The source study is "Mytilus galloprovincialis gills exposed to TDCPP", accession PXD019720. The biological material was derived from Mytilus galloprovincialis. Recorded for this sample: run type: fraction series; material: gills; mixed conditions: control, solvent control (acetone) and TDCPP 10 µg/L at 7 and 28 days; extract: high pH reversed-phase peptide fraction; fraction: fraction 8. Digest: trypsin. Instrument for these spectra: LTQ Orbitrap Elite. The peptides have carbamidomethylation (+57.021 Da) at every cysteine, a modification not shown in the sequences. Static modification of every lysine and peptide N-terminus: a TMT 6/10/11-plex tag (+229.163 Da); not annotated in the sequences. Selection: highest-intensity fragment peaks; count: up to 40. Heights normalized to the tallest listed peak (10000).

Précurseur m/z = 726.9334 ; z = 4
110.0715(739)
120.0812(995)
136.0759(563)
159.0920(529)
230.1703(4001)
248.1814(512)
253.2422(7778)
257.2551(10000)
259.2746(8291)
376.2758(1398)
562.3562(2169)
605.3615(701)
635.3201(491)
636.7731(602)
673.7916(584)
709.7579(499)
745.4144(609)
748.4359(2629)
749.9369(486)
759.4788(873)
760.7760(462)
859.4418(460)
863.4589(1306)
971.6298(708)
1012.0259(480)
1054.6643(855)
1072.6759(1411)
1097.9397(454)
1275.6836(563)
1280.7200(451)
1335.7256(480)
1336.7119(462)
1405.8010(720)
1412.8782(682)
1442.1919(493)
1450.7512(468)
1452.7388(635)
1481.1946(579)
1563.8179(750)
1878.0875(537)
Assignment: KGDVLTLLNSANKDWWK (99%)
Modifications: only the fixed ones | Molecular formula: C123[13C]16H222N28[15N]4O34 | Cleavages seen: 9 of 16 | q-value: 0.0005 | Source protein: Spectrin alpha (MGAL_10B045158, A0A8B6D810) | Residues: 1005-1021 | Taxon: Mytilus galloprovincialis | Measured neutral mass: 2903.704 Da
Peak identities: {"immonium W": 159.0920, "tag ion": 230.1703, "y1": 376.2758, "y2": 562.3562, "y3": 748.4359, "b3": 759.4788, "y4": 863.4589, "b5": 971.6298, "b6-H2O": 1054.6643, "b6": 1072.6759, "y7": 1405.8010, "b9": 1412.8782}